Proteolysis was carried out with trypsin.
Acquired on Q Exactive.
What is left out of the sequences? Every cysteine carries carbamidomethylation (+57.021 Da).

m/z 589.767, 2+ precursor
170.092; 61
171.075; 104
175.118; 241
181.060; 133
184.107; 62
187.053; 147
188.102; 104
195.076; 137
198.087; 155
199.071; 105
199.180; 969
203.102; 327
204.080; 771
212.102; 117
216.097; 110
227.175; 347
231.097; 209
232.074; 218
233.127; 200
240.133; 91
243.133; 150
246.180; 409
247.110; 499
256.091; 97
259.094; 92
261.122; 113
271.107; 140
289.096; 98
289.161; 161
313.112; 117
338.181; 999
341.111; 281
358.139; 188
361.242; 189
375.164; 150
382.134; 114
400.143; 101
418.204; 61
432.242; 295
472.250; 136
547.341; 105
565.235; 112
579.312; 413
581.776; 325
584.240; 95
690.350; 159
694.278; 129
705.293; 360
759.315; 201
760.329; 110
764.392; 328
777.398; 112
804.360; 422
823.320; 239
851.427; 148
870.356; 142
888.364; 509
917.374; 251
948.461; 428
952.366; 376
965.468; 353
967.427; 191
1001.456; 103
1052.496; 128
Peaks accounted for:
175.12	y1
289.16	y2
418.20	y3
565.24	y4
694.28	y5
823.32	y6
952.37	y7
227.18	b2
888.36	y7-CH4SO
1001.46	y8-CH4SO
199.18	a2
Rank 1: LLEEEM[+15.9949]ENR (0.90)
Calculated monoisotopic mass: 1177.5285 Da; Matched intensity: 22%; Bonds covered: 7 of 8; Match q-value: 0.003